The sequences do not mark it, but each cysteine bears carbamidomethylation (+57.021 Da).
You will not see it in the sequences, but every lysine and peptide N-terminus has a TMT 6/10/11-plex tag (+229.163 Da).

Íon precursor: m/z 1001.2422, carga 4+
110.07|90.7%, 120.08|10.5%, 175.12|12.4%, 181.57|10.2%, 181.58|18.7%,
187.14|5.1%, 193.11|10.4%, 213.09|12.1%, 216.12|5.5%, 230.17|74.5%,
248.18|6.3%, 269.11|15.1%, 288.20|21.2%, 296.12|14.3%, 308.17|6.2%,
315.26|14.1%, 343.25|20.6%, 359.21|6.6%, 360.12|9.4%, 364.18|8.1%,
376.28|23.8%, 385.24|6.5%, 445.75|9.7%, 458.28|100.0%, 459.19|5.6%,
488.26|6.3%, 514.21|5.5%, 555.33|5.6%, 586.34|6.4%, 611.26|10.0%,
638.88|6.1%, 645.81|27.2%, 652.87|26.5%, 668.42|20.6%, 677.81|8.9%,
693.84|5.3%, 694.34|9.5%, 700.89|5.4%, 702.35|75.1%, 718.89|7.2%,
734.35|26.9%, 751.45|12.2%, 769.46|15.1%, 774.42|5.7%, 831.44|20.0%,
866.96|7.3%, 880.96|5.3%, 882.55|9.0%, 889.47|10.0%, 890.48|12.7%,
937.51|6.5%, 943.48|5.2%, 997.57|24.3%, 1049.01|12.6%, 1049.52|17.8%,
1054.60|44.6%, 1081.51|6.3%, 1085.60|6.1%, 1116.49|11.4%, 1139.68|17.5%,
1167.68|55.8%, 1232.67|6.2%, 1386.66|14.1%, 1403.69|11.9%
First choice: IDPLTLDGLHMLNDPDM[Oxidation]VLADPATEDTFRM[Oxidation]DRL (80%) or IDPLTLDGLHM[Oxidation]LNDPDMVLADPATEDTFRM[Oxidation]DRL (10%)
Too few site-determining ions to place the modification firmly.
Organism: Mus musculus
Precursor neutral mass: 4000.940 Da
Annotation for the leading candidate:
- b2, 458.28
- immonium H, 110.07
- y12-CH4SO 2+, 702.35
- intact tag, 230.17
- b9, 1167.68
- b8, 1054.60
- y12 2+, 734.35
- b10 2+, 652.87
- b7, 997.57
- y2, 288.20
- b1, 343.25
- b4, 668.42
- a9, 1139.68
- b5, 769.46
- internal HM, 269.11
- a1, 315.26
- y7-CH4SO, 890.48
- b5-H2O, 751.45
- internal DP, 213.09
- y12-CH4SO, 1403.69
- immonium F, 120.08
- b14 2+, 889.47
- internal PDM[Oxidation], 360.12
- b6, 882.55
- internal GLH, 308.17
- internal PDM[Oxidation]V, 459.19
- b3, 555.33
- internal PATED, 514.21
- b14-NH3 2+, 880.96

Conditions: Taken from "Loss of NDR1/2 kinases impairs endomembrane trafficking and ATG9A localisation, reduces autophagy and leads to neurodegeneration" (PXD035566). Organism(s): Mus musculus. The sample: strain: C57BL/6J background; material: hippocampus; time: postnatal day 20; extract: total proteome (phospho-enrichment flow-through), high-pH reversed-phase fraction; tmt mix: 5 control and 5 Ndr1/2 double knockout hippocampi; fraction: high-pH fraction 4. Proteins were proteolysed with trypsin. Precursors were fragmented using HCD; instrument: Orbitrap Eclipse.